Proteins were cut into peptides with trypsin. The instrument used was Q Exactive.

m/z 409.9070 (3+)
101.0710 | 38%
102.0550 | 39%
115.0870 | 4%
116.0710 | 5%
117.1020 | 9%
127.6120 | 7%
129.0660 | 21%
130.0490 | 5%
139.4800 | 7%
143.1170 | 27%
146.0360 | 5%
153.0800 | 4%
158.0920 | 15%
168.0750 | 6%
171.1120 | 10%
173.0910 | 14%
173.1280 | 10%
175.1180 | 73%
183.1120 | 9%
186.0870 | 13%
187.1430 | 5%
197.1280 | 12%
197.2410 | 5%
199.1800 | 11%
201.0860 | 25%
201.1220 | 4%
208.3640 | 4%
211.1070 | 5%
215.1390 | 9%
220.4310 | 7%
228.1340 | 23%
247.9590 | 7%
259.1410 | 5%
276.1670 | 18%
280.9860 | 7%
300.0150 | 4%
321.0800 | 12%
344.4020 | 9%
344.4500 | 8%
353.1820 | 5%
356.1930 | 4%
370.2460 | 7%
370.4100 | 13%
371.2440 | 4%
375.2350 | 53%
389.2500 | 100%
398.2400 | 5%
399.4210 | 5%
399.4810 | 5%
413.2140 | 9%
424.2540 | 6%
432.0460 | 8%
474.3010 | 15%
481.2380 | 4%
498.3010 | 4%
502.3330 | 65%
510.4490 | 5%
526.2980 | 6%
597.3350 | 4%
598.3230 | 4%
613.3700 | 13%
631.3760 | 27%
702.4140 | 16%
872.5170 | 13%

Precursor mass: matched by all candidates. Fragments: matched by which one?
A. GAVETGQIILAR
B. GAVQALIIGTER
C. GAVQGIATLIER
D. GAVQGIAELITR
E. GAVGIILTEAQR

Answer: D
How many b and y ions match? 3 for A, 5 for B, 10 for C, 13 for D and 4 for E.

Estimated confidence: confident
Ions assigned: 101.0710 (a2) | 102.0550 (imm. E) | 129.0660 (b2) | 143.1170 (int AV-28) | 158.0920 (y1-17) | 171.1120 (int AV) | 173.0910 (int AE-28) | 175.1180 (y1) | 186.0870 (int QG) | 187.1430 (int IT-28) | 197.1280 (int IT-18) | 201.0860 (int AE) | 215.1390 (int IT) | 228.1340 (b3) | 259.1410 (y2-17) | 276.1670 (y2) | 356.1930 (b4) | 371.2440 (y3-18) | 389.2500 (y3) | 398.2400 (int VQGI) | 413.2140 (b5) | 498.3010 (a6) | 502.3330 (y4) | 526.2980 (b6) | 597.3350 (b7) | 613.3700 (y5-18) | 631.3760 (y5) | 702.4140 (y6) | 872.5170 (y8)